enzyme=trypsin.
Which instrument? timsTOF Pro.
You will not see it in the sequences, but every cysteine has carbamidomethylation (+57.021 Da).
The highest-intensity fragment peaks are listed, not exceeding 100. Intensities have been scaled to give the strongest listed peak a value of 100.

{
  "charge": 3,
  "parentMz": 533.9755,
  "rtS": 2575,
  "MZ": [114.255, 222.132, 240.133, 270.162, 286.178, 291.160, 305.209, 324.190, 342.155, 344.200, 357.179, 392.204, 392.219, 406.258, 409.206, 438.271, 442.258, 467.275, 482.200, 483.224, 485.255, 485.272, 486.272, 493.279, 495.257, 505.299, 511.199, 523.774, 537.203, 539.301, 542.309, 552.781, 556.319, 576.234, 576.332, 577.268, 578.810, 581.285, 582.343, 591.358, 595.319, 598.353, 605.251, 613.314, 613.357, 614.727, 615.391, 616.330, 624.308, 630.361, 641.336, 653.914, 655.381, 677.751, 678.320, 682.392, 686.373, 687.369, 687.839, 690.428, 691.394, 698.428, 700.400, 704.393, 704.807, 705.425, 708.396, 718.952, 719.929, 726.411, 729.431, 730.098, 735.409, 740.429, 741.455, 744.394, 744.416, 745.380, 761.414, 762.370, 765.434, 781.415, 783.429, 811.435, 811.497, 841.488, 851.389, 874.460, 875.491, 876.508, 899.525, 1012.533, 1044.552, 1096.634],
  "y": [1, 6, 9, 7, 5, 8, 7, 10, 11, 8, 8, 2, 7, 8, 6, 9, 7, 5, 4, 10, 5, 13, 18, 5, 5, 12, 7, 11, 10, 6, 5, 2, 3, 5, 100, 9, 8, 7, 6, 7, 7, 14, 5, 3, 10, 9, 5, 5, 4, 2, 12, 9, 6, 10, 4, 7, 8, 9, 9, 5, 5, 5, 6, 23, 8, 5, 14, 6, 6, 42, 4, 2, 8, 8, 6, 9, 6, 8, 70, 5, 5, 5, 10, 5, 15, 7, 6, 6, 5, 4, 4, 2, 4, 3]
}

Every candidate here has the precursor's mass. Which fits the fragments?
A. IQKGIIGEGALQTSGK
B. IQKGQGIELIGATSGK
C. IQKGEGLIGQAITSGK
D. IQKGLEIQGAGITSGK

Candidate C: IQKGEGLIGQAITSGK.

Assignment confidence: 99%
Peak annotations:
- y4, 392.219
- y5, 505.299
- y6, 576.332
- y7, 704.393
- y8, 761.414
- b5, 556.319
- b7, 726.411
- b13++, 655.381
- y7-H2O, 686.373
- y7-NH3, 687.369
- y8-NH3, 744.394
- y12-NH3++, 578.810
- y15-NH3++, 735.409
- b6-H2O, 595.319
- b7-H2O, 708.396
- b11-H2O++, 539.301
- int AIT, 286.178
- int GEGL, 357.179